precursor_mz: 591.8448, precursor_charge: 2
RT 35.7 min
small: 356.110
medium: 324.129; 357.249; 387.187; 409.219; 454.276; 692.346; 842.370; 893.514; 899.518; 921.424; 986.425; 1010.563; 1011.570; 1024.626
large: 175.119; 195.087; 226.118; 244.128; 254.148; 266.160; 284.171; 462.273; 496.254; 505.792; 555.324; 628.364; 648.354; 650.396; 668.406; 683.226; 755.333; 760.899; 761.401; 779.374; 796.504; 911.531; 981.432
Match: GTIDKLTGLHK
Probability correct: 0.99
Calculated monoisotopic mass: 1181.6768 Da | Share of listed intensity explained: 49% | Backbone bonds with an ion: 6 of 10 | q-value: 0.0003 | Measured neutral mass: 1181.675 Da | Order taken from the database: G1-I3, G8-L9, H10-K11
Fragment matches:
284.171,y2
454.276,y4
555.324,y5
668.406,y6
796.504,y7
911.531,y8
387.187,b4
628.364,b6
899.518,b9
266.160,y2-H2O
650.396,y6-H2O
893.514,y8-H2O
254.148,b3-H2O
244.128,internal-DK
409.219,internal-TGLH

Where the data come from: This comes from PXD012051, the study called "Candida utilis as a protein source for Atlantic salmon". Source species: Salmo salar. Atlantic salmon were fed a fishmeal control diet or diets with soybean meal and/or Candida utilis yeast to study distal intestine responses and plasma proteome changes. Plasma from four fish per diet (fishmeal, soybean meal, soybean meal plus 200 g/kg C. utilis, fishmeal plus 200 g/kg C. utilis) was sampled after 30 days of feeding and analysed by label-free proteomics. Recorded for this sample: material: blood plasma. Proteins were digested with trypsin. Measured on Q Exactive.